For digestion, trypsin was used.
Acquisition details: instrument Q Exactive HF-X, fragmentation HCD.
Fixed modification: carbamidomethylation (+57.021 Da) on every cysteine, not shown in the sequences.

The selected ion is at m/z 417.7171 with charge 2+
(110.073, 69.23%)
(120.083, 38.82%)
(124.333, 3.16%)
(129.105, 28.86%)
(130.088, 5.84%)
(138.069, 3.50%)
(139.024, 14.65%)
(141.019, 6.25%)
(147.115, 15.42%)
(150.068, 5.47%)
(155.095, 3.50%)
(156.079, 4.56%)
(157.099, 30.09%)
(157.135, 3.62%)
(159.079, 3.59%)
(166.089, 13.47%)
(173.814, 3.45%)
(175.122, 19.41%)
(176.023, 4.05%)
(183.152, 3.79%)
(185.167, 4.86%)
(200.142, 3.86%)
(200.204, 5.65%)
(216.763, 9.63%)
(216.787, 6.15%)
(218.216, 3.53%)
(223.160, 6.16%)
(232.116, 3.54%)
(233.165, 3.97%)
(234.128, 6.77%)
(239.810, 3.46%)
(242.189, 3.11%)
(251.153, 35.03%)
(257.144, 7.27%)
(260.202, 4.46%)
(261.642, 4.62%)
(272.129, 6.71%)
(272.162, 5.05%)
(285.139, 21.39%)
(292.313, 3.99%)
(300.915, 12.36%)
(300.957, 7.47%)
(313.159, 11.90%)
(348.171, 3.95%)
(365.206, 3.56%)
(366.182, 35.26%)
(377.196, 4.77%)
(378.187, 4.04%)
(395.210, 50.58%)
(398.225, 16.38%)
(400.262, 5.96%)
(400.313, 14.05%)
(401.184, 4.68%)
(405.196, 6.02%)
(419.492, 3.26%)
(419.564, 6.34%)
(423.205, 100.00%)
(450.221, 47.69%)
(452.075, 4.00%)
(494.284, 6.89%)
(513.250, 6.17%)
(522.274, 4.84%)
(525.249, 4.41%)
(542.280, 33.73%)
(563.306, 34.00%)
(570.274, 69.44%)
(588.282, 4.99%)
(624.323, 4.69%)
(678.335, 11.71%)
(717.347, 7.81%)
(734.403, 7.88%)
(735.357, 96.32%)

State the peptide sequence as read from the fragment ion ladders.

The neutral mass calculated from the precursor m/z 417.7171 and charge 2+ is 833.420 Da.

In the y series, reading runs from the C-terminus and begins at water plus a proton (19.018):
y1 166.089: +147.071 = F
y2 313.159: +147.070 = F
y3 450.221: +137.062 = H
y4 563.306: +113.085 = L/I
y5 678.335: +115.029 = D
y6 735.357: +57.022 = G
The gap from the last y ion to the whole peptide (MH+) is 99.07, which corresponds to V

b series, read from the N-terminus, beginning at a proton (1.007):
b? 157.099: +156.092 = a gap consistent with R, or G + V
b? 272.129: +115.030 = D
b? 522.274: +250.145 = a gap consistent with H + L/I
Subtracting water and the last b ion from MH+: 294.14 = possibly F + F

Spectrum assigned to VGDLHFF (calc. 833.407 Da). Telling L from I takes more than these masses.

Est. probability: 99%
Peaks accounted for: int. GDLH (423.205), y6 (735.357), immonium H (110.073), y3 (450.221), immonium F (120.083), int. DLH (366.182), y4 (563.306), b2 (157.099), a2 (129.105), int. LHF (398.225), y1 (166.089), y2 (313.159), y5 (678.335), y6-H2O (717.347), b3 (272.129), int. DLHF (513.250), b5 (522.274), b5++ (261.642)